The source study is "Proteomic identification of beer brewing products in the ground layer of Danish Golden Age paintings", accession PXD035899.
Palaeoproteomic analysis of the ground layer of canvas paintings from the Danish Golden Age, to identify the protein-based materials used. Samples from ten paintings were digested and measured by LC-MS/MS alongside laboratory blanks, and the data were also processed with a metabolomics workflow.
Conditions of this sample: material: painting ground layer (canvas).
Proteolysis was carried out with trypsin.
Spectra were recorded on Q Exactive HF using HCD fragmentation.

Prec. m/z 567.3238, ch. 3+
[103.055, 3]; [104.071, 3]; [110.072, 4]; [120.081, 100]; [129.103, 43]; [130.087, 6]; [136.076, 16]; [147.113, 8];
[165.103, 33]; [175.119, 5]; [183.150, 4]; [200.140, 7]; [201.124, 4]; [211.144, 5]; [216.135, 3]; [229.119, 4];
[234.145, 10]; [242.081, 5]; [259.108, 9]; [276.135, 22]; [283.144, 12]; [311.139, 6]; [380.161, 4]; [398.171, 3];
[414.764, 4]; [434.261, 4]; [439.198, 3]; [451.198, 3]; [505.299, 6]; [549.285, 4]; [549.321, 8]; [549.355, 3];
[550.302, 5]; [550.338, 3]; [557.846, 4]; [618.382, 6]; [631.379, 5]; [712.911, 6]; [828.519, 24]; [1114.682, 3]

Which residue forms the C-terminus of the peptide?
K, that is, lysine.

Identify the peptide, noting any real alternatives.
* FQYFSAKPLLASLSK [very high, 99%]

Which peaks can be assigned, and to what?
y1 +K = 147.113, y2 +S = 234.145, y4 +SL = 434.261, y5 +A = 505.299, y6 +L = 618.382, y8 +PL = 828.519, y8(2+) = 414.764, y11 +SAK = 1114.682, y11(2+) = 557.846, y12(2+) +F = 631.379, y13(2+) +Y = 712.911, b2 +FQ = 276.135, b3 +Y = 439.198, y1-18 = 129.103, y1-17 = 130.087, y2-18 = 216.135, b2-17 = 259.108, int(PL-28) = 183.150, int(AK) = 200.140, int(SL) = 201.124, int(PL) = 211.144, int(YF-28) = 283.144, int(YF) = 311.139, int(YFS-18) = 380.161, int(YFS) = 398.171, F immonium = 120.081, Y immonium = 136.076

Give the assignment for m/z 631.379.
The peak at m/z 631.379 belongs to y12(2+), i.e. the last 12 residues (FSAKPLLASLSK), charge 2+.